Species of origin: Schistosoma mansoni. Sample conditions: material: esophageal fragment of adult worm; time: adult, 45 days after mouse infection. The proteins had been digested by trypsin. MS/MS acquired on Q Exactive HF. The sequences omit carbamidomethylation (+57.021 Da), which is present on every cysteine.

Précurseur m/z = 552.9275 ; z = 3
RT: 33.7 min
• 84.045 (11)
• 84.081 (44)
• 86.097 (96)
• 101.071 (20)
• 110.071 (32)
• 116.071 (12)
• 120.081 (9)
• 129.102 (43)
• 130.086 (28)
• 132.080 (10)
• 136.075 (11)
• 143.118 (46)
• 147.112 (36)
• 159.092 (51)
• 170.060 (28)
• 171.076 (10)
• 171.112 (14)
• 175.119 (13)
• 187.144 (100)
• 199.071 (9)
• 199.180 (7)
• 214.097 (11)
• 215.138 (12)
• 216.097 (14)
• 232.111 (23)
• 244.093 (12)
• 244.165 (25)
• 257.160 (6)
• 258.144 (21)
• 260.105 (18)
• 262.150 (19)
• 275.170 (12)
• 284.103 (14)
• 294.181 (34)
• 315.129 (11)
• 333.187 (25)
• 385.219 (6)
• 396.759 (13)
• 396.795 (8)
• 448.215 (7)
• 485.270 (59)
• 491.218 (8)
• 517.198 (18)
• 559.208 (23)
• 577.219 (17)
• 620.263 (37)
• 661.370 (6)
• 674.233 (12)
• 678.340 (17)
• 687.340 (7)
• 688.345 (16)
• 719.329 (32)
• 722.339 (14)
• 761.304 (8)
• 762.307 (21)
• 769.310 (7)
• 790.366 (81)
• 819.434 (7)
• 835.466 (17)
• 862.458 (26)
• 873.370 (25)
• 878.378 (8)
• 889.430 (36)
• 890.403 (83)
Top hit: WNTAGTHVAVGDDTGR (confidence 0.90)
Precursor mass error: -2.7 ppm
Matched intensity: 23%
Bond coverage: 7 of 15
Precursor neutral mass: 1655.761 Da
Peak labels:
y1 175.119
y3 333.187
y4 448.215
y6 620.263
y7 719.329
y8 790.366
y9 889.430
y4-NH3++ 216.097
b2-NH3 284.103
imm(H) 110.071
imm(W) 159.092